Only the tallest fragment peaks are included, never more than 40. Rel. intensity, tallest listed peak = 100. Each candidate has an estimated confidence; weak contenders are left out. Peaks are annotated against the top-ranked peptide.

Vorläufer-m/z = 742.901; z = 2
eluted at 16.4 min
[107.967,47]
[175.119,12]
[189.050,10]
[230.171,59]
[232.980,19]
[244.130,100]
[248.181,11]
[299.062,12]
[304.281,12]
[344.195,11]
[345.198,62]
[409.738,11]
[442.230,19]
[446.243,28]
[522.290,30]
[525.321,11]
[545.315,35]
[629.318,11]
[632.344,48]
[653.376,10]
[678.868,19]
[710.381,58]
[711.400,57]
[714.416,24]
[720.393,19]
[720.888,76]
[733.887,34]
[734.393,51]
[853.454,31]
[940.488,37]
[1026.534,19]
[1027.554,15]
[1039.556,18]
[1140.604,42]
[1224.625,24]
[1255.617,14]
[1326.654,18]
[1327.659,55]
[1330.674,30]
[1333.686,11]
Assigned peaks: 244.13 (y2 +PQ) | 442.23 (y4 +PT) | 853.45 (y8) | 940.49 (y9 +S) | 1039.56 (y10 +V) | 345.20 (b1 +[+229.1629]-D) | 446.24 (b2 +T) | 545.32 (b3 +V) | 632.34 (b4 +S) | 522.29 (b8++) | 1026.53 (b8-NH3) | 733.89 (precursor-H2O++) | 734.39 (precursor-NH3++) | 230.17 (tag ion)
ID: [+229.1629]-DTVSPASRPTPQ (0.99)
Modified residues: a TMT 6/10/11-plex tag on the N-terminus
Backbone bonds with an ion: 6 of 11
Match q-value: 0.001
Observed mass: 1483.787 Da
Stretches of unproven order: P5-R8, P9-T10, P11-Q12

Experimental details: This one is from Rattus norvegicus. Proteolysis: trypsin. MS instrument: Q Exactive HF | fragmentation: HCD.